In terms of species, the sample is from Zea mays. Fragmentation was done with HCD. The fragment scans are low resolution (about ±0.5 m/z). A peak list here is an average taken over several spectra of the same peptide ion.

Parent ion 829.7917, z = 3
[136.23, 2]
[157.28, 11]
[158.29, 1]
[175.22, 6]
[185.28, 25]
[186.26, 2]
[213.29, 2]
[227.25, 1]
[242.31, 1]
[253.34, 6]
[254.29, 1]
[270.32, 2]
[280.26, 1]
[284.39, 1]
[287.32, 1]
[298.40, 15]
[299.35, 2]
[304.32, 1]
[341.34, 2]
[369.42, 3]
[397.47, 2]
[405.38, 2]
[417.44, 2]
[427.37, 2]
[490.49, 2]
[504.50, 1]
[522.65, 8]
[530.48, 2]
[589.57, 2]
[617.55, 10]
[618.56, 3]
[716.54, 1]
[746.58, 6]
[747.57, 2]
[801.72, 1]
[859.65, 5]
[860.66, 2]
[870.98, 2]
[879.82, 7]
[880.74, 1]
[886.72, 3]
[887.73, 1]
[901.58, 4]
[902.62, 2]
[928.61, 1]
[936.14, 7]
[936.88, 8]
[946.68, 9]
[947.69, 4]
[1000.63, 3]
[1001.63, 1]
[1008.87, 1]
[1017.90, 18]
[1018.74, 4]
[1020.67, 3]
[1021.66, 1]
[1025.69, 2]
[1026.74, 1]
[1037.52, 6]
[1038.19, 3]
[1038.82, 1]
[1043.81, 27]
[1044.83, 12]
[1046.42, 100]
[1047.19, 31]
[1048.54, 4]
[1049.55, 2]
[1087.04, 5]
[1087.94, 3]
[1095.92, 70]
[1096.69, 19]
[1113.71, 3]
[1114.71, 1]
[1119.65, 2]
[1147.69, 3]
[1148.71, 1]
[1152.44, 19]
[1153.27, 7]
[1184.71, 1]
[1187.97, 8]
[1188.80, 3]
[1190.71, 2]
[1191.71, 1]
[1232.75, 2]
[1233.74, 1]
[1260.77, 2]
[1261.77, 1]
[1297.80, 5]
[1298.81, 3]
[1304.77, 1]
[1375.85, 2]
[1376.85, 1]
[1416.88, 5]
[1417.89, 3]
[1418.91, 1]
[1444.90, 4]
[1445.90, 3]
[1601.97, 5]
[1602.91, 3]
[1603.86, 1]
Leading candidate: LAIVGYIRPEANFPSLESLIER (confident, 99%)
Formula: C114H183N29O33; Monoisotopic mass: 2486.3533 Da; Share of listed intensity explained: 67%; Backbone bonds with an ion: 14 of 21
Marked peaks: 175.22 (y1); 746.58 (y6); 859.65 (y7); 946.68 (y8); 1043.81 (y9); 522.65 (y9++); 1190.71 (y10); 1375.85 (y12); 1601.97 (y14); 879.82 (y15++); 1017.90 (y17++); 1046.42 (y18++); 1095.92 (y19++); 1152.44 (y20++); 1187.97 (y21++); 185.28 (b2); 298.40 (b3); 886.72 (b8); 1297.80 (b12); 1444.90 (b13); 270.32 (a3); 369.42 (a4); 157.28 (a2 or y1-H2O); 617.55 (y5 or b6); 136.23 (imm(Y)); 747.57 (y6 isotope); 860.66 (y7 isotope); 887.73 (b8 isotope); 947.69 (y8 isotope); 1044.83 (y9 isotope); 1191.71 (y10 isotope); 1298.81 (b12 isotope); 1376.85 (y12 isotope); 1445.90 (b13 isotope); 1602.91 (y14 isotope)